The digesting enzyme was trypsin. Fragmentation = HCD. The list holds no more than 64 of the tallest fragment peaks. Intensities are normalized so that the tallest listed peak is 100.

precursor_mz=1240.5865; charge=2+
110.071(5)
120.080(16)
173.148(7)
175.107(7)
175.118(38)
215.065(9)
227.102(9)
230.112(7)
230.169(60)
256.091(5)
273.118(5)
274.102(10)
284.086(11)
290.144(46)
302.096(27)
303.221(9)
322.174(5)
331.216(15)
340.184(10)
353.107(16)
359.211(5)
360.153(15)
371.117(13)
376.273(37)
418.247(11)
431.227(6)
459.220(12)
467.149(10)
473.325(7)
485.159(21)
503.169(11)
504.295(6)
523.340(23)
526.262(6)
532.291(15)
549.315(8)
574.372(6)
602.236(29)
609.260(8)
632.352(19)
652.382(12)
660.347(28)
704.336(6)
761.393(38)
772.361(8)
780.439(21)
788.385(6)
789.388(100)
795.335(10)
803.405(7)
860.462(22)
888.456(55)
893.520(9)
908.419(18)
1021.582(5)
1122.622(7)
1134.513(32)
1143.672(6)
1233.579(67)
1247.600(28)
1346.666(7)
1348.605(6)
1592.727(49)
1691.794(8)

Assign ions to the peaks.
175.118 (y1) | 290.144 (y2) | 609.260 (y5) | 795.335 (y6) | 908.419 (y7) | 1134.513 (y9) | 1233.579 (y10) | 1348.605 (y11) | 1592.727 (y13) | 1691.794 (y14) | 331.216 (b1) | 418.247 (b2) | 532.291 (b3) | 660.347 (b4) | 789.388 (b5) | 888.456 (b6) | 1247.600 (b9) | 1346.666 (b10) | 273.118 (y2-NH3) | 772.361 (b5-NH3) | 303.221 (a1) | 504.295 (a3) | 632.352 (a4) | 761.393 (a5) | 860.462 (a6) | 227.102 (int PE) | 322.174 (int PEL-H2O) | 340.184 (int PEL) | 360.153 (int PFD) | 459.220 (int VPFD) | 526.262 (int PELW) | 120.080 (imm F) | 230.169 (whole tag)

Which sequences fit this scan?
1) [+229.1629]-TSNQEVPFDVPELWFGDDR, probability 0.99

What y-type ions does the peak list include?
y1, y2, y5, y6, y7, y9, y10, y11, y13 and y14.

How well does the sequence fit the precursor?
The theoretical value, m/z 1240.6002, yields a relative error of -11.0 ppm.

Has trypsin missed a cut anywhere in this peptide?
None were missed.

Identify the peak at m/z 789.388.
The ion at m/z 789.388 is b5, corresponding to the first 5 residues (TSNQE), charge 1+.